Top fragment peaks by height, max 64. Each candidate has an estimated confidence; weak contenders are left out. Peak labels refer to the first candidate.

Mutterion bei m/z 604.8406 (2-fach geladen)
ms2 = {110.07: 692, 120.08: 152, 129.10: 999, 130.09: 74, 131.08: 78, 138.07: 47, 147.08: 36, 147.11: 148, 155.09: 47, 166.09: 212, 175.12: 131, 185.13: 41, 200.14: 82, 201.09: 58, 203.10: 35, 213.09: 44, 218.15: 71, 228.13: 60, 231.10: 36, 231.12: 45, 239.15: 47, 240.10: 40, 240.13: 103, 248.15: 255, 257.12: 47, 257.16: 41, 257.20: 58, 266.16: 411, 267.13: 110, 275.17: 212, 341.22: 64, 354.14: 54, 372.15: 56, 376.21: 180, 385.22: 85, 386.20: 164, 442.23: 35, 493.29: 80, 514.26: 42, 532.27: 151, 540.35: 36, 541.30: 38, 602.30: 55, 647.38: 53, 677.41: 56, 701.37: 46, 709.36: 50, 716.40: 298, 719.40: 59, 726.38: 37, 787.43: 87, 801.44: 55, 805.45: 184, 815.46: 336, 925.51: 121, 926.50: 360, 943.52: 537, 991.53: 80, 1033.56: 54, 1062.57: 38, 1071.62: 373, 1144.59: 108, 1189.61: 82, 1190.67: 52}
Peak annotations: 110.07 (immonium H) | 129.10 (y1-H2O) | 130.09 (y1-NH3) | 147.11 (y1) | 185.13 (int(LA)) | 200.14 (y2-H2O) | 201.09 (int(AE)) | 218.15 (y2) | 228.13 (int(QV)) | 248.15 (b2-H2O) | 257.12 (int(QGA)) | 257.16 (y3-H2O) | 266.16 (b2) | 275.17 (y3) | 341.22 (int(QVL)) | 376.21 (b3-H2O) | 385.22 (y4-H2O) | 386.20 (y4-NH3) | 442.23 (int(LAEQ)) | 493.29 (b4) | 514.26 (y5-H2O) | 532.27 (y5) | 677.41 (b6) | 716.40 (y7) | 815.46 (y8) | 925.51 (y9-H2O) | 926.50 (y9-NH3) | 943.52 (y9) | 991.53 (b9) | 1062.57 (b10) | 1071.62 (y10)
Interpretation: HKQVLAEQGAK
Reliability: almost certain, 99%
Modifications: none | Monoisotopic mass: 1207.6673 Da | Precursor mass error: -0.6 ppm | Bond coverage: 8 of 10 | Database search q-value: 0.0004 | From protein: NADH dehydrogenase [ubiquinone] flavoprotein 1, mitochondrial (nuo-1, Q17880) | Residues: 465-475 | Neutral mass: 1207.667 Da | Order not fixed by the main ion series: L5-A6, E7-Q8

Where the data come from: The analysed material came from Caenorhabditis elegans. Experimental condition: strain: syp-4::ha(ie29); gfp::cosa-1(meIs8); genotype: HA-tagged SYP-4, GFP-tagged COSA-1; material: meiotic nuclei from germline; time: young adult (48 hours after L1); medium: peptone-enriched nematode growth medium with E. coli OP50; treatment: bait: anti-HA antibody (SYP-4::HA); extract: anti-HA immunoprecipitation, in-gel digestion. Digestion of the proteins employed chymotrypsin.